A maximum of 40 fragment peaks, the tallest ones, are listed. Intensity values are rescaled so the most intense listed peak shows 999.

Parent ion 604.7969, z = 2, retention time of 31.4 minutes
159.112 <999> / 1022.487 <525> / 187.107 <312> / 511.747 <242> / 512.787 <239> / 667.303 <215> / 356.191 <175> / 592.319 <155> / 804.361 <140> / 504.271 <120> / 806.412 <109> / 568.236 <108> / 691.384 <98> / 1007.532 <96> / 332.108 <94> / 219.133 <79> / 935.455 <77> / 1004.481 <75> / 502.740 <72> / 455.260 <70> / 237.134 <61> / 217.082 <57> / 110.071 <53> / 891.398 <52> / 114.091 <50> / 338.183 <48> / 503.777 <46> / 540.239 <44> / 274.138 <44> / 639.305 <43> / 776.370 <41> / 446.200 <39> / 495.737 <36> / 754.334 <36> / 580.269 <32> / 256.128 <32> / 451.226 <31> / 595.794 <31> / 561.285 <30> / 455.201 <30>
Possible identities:
* SVSEDVHVHSL [99%]
Modified residues: none | Elemental formula: C51H81N15O19 | Calculated mass: 1207.5833 Da | Bonds covered: 9 of 10 | Protein match: Acyl-coenzyme A thioesterase 8 (ACOT8, O14734) | Taxon: Homo sapiens | Order not fixed by the main ion series: S10-L11
Annotation:
m/z 110.071: immonium H
m/z 114.091: y1-18
m/z 159.112: a2
m/z 187.107: b2
m/z 217.082: SE internal
m/z 219.133: y2
m/z 237.134: VH internal
m/z 256.128: b3-18
m/z 274.138: b3
m/z 332.108: SED internal
m/z 338.183: y3-18
m/z 356.191: y3
m/z 451.226: DVHV internal
m/z 455.260: y4
m/z 495.737: b9(2+)
m/z 502.740: y9-18(2+)
m/z 511.747: y9(2+)
m/z 561.285: y10(2+)
m/z 592.319: y5
m/z 595.794: precursor-18(2+)
m/z 691.384: y6
m/z 754.334: b7
m/z 806.412: y7
m/z 935.455: y8
m/z 1004.481: y9-18
m/z 1022.487: y9

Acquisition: Sample organism: Homo sapiens. The fragmentation method was HCD.